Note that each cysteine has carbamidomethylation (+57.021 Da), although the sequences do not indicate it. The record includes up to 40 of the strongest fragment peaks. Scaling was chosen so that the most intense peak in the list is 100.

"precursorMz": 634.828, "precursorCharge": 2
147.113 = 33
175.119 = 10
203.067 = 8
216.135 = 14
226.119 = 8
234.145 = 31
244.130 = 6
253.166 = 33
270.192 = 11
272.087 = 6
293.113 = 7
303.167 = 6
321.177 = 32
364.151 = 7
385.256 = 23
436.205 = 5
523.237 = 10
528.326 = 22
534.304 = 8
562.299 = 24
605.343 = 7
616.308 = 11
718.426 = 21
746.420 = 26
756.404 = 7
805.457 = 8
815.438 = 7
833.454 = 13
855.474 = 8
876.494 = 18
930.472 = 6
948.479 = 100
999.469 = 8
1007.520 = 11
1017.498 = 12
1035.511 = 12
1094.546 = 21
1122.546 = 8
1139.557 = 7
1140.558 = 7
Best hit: IRYEALSDSSK
Conf.: 99%
Modifications: none
Chemical formula: C54H89N15O20
Theoretical neutral mass: 1267.6408 Da
Intensity explained: 79%
Bonds covered: 7 of 10
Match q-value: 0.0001
Taxon: Madurella mycetomatis
Matched peaks:
147.113	y1
203.067	int. SD
216.135	y2-H2O
234.145	y2
253.166	b2-NH3
270.192	b2
293.113	int. YE
303.167	y3-H2O
321.177	y3
364.151	int. YEA
436.205	y4
523.237	y5
534.304	a4
562.299	b4
616.308	b5-NH3
718.426	a6
746.420	b6
805.457	a7
815.438	b7-H2O
833.454	b7
930.472	b8-H2O
948.479	b8
999.469	y9
1007.520	a9
1017.498	b9-H2O
1035.511	b9
1094.546	a10
1122.546	b10

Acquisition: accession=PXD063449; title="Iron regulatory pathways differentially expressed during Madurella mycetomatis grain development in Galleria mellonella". The origin of the sample is Madurella mycetomatis. Enzyme: trypsin. Spectra were recorded on Q Exactive using HCD fragmentation.